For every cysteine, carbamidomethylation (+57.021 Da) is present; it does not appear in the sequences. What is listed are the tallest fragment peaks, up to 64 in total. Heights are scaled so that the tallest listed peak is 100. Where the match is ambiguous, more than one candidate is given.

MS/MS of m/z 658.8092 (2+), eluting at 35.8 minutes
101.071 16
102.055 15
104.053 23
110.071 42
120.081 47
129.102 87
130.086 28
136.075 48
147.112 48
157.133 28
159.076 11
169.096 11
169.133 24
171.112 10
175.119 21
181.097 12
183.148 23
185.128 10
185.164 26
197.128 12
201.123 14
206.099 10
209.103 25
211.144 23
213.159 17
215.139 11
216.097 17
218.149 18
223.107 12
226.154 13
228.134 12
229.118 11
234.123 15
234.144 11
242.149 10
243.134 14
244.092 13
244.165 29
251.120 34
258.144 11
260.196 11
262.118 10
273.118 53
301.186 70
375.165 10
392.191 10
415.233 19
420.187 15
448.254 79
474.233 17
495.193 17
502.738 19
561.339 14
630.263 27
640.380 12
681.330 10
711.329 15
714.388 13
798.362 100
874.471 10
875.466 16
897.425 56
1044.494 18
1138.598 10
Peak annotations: 147.112 y1, 234.144 y2, 711.329 y6, 798.362 y7, 897.425 y8, 1044.494 y9, 159.076 b2, 273.118 b3, 420.187 b4, 129.102 y1-H2O, 130.086 y1-NH3, 392.191 a4, 102.055 imm E, 120.081 imm F
Interpretation: TGNFVSSFNESK
How sure: very strong, 99%
Also possible: nothing close
Modifications: none; Calculated monoisotopic mass: 1315.6044 Da; Precursor error: -0.5 ppm; Matched intensity: 34%; Bonds covered: 7 of 11; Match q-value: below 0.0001; Protein: Tripartite motif-containing protein 3-like (LOC116300449, A0A6P8IEE5); Residues: 448-459; Measured neutral mass: 1315.604 Da

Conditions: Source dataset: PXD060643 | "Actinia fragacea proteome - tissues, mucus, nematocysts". The sample analysed here came from Actinia fragacea. Sample conditions: material: nematocysts; extract: SDT buffer protein extract, trypsin digest. Protein digestion was performed with trypsin. Acquisition instrument: Q Exactive HF.